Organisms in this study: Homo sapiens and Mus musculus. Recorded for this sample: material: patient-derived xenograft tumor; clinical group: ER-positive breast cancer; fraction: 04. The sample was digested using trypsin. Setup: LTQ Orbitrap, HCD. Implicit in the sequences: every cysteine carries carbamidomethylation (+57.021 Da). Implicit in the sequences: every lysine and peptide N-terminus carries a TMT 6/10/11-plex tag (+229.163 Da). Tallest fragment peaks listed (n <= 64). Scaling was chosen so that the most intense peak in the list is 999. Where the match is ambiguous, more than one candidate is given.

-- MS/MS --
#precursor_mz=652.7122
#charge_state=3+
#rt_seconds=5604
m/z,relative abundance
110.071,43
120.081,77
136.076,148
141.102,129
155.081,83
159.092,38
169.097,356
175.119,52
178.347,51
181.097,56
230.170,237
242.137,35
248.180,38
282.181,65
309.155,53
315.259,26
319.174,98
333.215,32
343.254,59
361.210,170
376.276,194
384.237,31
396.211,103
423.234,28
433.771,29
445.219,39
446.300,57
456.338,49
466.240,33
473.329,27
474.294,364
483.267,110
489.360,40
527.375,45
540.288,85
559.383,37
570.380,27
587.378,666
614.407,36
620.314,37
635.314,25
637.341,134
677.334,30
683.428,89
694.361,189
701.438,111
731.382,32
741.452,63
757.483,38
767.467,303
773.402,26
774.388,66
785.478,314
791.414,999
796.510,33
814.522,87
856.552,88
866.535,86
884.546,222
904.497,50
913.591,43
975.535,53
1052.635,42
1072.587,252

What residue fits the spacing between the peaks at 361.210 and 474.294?
Delta = 113.084; match: leucine or isoleucine (L/I) (residue mass 113.084).

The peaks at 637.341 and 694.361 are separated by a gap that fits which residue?
A residue mass of 57.021, that of glycine (G), matches the observed gap of 57.020.

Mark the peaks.
y(1) +R 175.119
y(5) 483.267
y(5)²⁺ 242.137
y(6) +G 540.288
y(7) +P 637.341
y(7)²⁺ 319.174
y(8) +G 694.361
y(9) +P 791.414
y(9)²⁺ 396.211
y(10) +L 904.497
y(11) +A 975.535
y(12) +P 1072.587
b(1) +M 361.210
b(2) +I 474.294
b(3) +L 587.378
b(5) +PT 785.478
b(6) +V 884.546
b(8) +PA 1052.635
y(5)-NH3 466.240
y(7)-NH3 620.314
y(8)-NH3 677.334
y(9)-NH3 774.388
b(5)-H2O 767.467
b(6)-H2O 866.535
a(1) 333.215
a(2) 446.300
a(3) 559.383
a(5) 757.483
a(6) 856.552
internal-PA-CO 141.102
internal-PG 155.081
internal-PA 169.097
internal-PAL 282.181
internal-PGPG 309.155
whole tag 230.170

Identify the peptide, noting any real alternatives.
MILPTVPALPGPGPGPGR - very strong, 99%

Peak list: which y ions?
y1, y5, y6, y7, y8, y9, y10, y11 and y12.